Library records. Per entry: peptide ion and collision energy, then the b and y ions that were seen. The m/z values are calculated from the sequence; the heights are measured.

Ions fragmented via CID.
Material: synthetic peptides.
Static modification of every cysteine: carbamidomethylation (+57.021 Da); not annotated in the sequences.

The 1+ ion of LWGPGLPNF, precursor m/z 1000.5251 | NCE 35
280.13 [1] (y2)
300.17 [1] (b2)
357.19 [1] (b3)
377.18 [22] (y3)
454.24 [1] (b4)
490.27 [2] (y4)
511.27 [5] (b5)
547.29 [1] (y5)
624.35 [100] (b6)
644.34 [38] (y6)
701.36 [64] (y7)
721.40 [2] (b7)
835.45 [7] (b8)
887.44 [2] (y8)

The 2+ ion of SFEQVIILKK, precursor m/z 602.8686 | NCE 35
235.11 [35] (b2)
275.21 [21] (y2)
357.27 [3] (y6++)
364.15 [16] (b3)
388.29 [37] (y3)
421.30 [4] (y7++)
485.82 [65] (y8++)
492.21 [19] (b4)
501.38 [68] (y4)
559.35 [23] (y9++)
591.28 [29] (b5)
614.46 [75] (y5)
704.36 [30] (b6)
713.53 [74] (y6)
817.45 [33] (b7)
841.59 [85] (y7)
930.53 [24] (b8)
970.63 [100] (y8)
1058.62 [2] (b9)
1117.70 [1] (y9)

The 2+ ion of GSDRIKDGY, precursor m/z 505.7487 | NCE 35
145.06 [1] (b2)
182.08 [16] (y1)
239.10 [11] (y2)
260.09 [1] (b3)
298.16 [1] (y5++)
329.19 [3] (b6++)
354.13 [5] (y3)
376.21 [31] (y6++)
386.70 [33] (b7++)
415.21 [27] (b8++)
416.19 [14] (b4)
433.72 [9] (y7++)
477.24 [100] (y8++)
482.22 [22] (y4)
529.27 [11] (b5)
595.31 [5] (y5)
657.37 [41] (b6)
751.41 [2] (y6)
772.39 [19] (b7)
829.42 [9] (b8)
866.44 [3] (y7)
953.47 [1] (y8)